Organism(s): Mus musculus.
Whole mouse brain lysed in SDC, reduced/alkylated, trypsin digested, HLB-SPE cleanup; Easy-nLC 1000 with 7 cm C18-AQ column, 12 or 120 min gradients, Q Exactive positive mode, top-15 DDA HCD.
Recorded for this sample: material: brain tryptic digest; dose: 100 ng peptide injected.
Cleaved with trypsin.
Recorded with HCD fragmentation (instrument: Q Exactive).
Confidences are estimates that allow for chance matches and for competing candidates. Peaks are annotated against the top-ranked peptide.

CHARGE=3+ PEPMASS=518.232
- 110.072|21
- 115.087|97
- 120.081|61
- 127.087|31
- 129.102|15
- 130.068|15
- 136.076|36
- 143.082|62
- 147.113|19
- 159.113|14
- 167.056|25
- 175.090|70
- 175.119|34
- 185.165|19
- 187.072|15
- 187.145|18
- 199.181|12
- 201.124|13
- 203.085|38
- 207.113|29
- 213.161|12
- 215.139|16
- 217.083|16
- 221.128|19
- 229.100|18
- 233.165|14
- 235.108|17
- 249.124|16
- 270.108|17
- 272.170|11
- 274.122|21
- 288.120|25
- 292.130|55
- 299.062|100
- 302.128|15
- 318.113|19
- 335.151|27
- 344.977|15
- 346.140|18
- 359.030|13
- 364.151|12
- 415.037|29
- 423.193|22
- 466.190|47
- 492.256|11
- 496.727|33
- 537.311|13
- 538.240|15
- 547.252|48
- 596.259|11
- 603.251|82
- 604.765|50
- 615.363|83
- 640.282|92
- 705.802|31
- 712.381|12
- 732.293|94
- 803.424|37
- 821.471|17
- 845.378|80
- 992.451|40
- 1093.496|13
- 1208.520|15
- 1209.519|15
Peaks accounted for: 115.087 [a2] | 732.293 [y5] | 640.282 [y10 2+] | 603.251 [y4] | 845.378 [y6] | 175.090 [int(AM-CO)] | 143.082 [b2] | 120.081 [Imm-F] | 604.765 [y9 2+] | 547.252 [y8 2+] | 466.190 [y3] | 992.451 [y7] | 203.085 [int(AM)] | 175.119 [y1] | 496.727 [y7 2+] | 705.802 [y11 2+] | 335.151 [y2] | 288.120 [int(ADT)] | 423.193 [y6 2+] | 110.072 [Imm-H] | 274.122 [b3] | 318.113 [int(MAD)] | 221.128 [int(TF-CO)] | 346.140 [int(DTF-H2O)] | 270.108 [int(ADT-H2O)] | 217.083 [int(DT)] | 249.124 [int(TF)] | 1209.519 [y9 iso1] | 1208.520 [y9] | 538.240 [y8-H2O 2+] | 302.128 [y4 2+] | 187.072 [int(AD)] | 1093.496 [y8] | 364.151 [int(DTF)]
Sequences that fit:
1. AAMADTFLEHMC(cam)R - 0.99
Mods: carbamidomethylation on C12; Cleavages seen: 11 of 12; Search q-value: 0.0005; Protein match: Pyruvate kinase PKM (Pkm, P52480); Location: 20-32; Stretches of unproven order: none